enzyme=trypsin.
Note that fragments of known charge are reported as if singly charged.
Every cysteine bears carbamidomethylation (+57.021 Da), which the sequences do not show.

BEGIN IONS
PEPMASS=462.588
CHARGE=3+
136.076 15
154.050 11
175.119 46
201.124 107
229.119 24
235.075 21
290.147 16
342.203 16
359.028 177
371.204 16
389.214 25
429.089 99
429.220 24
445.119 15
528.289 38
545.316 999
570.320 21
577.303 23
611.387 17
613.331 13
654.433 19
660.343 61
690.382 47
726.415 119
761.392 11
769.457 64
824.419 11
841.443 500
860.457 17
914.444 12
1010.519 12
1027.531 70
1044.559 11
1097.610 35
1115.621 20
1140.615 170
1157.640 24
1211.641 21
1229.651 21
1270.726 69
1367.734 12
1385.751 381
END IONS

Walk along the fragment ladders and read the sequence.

The precursor's neutral mass is 1384.742 Da, given m/z 462.588 and charge 3+.

y ions, from the C-terminus, starting at water plus a proton (19.018):
y1 175.119: +156.101 = R
y2 290.147: +115.028 = D
y4 545.316: +255.169 = a mass that would fit R + V
y5 660.343: +115.027 = D
y 1044.559: +384.216 = an open gap
y 1157.640: +113.081 = L/I
y 1270.726: +113.086 = L/I
Delta mass, final y ion to intact peptide (MH+): 115.02 = D

Series: b; read from: N-terminus; start: a proton (1.007):
b2 229.119: +228.112 = a mass that would fit D + L/I, or E + V, or M + P
b3 342.203: +113.084 = L/I
b5 611.387: +269.184 = a mass that would fit L/I + R
b6 726.415: +115.028 = D
b7 841.443: +115.028 = D
b 1211.641: +370.198 = an open gap
From the last b ion to the whole peptide (MH+, less water): 156.10 = R

Reading, N- to C-terminus: DLL<269.184>DD<255.169>DR (unresolved stretches are given as masses). L is written for L/I.

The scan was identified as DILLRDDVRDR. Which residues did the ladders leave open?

LR accounts for the 269.184 gap (calc. 269.185).
VR accounts for the 255.169 gap (calc. 255.170).
Whole peptide: calculated 1384.742 Da, measured 1384.742.

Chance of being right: 0.99
Marked peaks:
545.32 → y(4)
841.44 → b(7)
1385.75 → precursor
1140.62 → y(9)-NH3
726.42 → b(6)
201.12 → a(2)
1027.53 → y(8)-NH3
1270.73 → y(10)
660.34 → y(5)
175.12 → y(1)
528.29 → y(4)-NH3
429.22 → y(3)-NH3
1157.64 → y(9)
229.12 → b(2)
1211.64 → b(10)
570.32 → y(9)-H2O++
611.39 → b(5)
290.15 → y(2)
371.20 → internal-DVR
342.20 → b(3)
914.44 → y(7)-NH3
824.42 → b(7)-NH3
1044.56 → y(8)